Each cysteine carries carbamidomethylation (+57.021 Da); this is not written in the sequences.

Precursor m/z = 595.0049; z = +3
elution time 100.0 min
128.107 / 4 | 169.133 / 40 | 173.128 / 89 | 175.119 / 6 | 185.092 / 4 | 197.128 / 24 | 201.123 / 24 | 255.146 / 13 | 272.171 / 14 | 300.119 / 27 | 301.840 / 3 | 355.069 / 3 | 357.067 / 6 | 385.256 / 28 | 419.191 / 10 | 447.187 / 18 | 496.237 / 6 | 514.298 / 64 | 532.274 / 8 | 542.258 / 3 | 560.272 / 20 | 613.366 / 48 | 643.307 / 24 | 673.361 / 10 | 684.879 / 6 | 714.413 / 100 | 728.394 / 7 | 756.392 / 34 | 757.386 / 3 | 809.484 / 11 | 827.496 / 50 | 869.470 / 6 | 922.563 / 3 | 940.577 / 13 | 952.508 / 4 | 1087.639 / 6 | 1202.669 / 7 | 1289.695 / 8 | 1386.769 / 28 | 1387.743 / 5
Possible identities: {"SIPVPSDFLLTVELPR": "99%"}
Elemental formula: C83H135N19O24 | Bonds covered: 13 of 15 | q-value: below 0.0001 | Taxon: Sordaria macrospora | Measured neutral mass: 1781.993 Da
Identified fragments: int. PV-CO at 169.133; a2 at 173.128; y1 at 175.119; int. PS at 185.092; int. PV at 197.128; b2 at 201.123; y2-NH3 at 255.146; y2 at 272.171; int. PSD at 300.119; y3 at 385.256; int. PSDF at 447.187; int. PVPSD at 496.237; y4 at 514.298; int. PSDFL at 560.272; y5 at 613.366; int. PVPSDF at 643.307; y12-H2O 2+ at 684.879; y6 at 714.413; y7-H2O at 809.484; y7 at 827.496; y8-H2O at 922.563; y8 at 940.577; y9 at 1087.639; y10 at 1202.669; y11 at 1289.695; y12 at 1386.769

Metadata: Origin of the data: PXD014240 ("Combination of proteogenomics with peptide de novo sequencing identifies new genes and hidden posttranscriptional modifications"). The origin of the sample is Sordaria macrospora. Recorded for this sample: strain: R19027 (wild type); genotype: wild type; genome: PRJNA391581; material: mycelium; time: 7 days; medium: BMM liquid medium; method: trypsin digestion, pH 8. Protease used: trypsin.